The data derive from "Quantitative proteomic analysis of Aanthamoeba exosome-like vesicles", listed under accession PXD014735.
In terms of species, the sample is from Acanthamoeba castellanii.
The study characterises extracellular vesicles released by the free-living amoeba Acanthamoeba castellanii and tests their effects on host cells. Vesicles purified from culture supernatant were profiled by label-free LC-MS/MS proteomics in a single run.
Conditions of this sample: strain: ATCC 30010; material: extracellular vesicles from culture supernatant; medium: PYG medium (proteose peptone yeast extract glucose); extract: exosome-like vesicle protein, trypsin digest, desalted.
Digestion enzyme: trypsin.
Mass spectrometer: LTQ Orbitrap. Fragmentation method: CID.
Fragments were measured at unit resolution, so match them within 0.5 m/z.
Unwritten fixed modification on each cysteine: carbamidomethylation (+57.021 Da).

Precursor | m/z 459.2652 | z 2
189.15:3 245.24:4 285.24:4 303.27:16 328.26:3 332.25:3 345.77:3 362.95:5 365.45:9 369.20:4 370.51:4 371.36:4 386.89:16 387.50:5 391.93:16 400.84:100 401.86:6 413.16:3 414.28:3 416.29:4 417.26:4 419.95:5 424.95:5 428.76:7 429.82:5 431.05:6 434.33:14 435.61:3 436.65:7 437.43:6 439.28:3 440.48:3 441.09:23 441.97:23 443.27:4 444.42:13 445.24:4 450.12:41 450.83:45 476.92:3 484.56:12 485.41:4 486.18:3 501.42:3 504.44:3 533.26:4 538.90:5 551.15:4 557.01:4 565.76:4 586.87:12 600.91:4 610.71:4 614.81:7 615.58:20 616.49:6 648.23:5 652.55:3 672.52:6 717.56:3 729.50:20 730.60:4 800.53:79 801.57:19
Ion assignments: {"189.15": "y2 +AV", "303.27": "y4 +GG", "434.33": "y5 +M", "371.36": "b3 +RIT", "484.56": "b4 +I", "615.58": "b5 +M", "672.52": "b6 +G", "729.50": "b7 +G", "365.45": "b7(2+)", "800.53": "b8 +A", "400.84": "b8(2+)", "450.12": "parent-H2O(2+)", "485.41": "b4 iso1", "616.49": "b5 iso1", "730.60": "b7 iso1", "801.57": "b8 iso1"}
Call: RITIMGGAV
Est. probability: 0.99
Elemental formula: C39H72N12O11S
Precursor error: -0.6 ppm
Matched intensity: 53%
Bond coverage: 6 of 8
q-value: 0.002
Protein: Inosineuridine preferring nucleoside hydrolase family protein (ACA1_101060, L8GG65)
Species: Acanthamoeba castellanii
Residues whose order the peaks leave open: R1-T3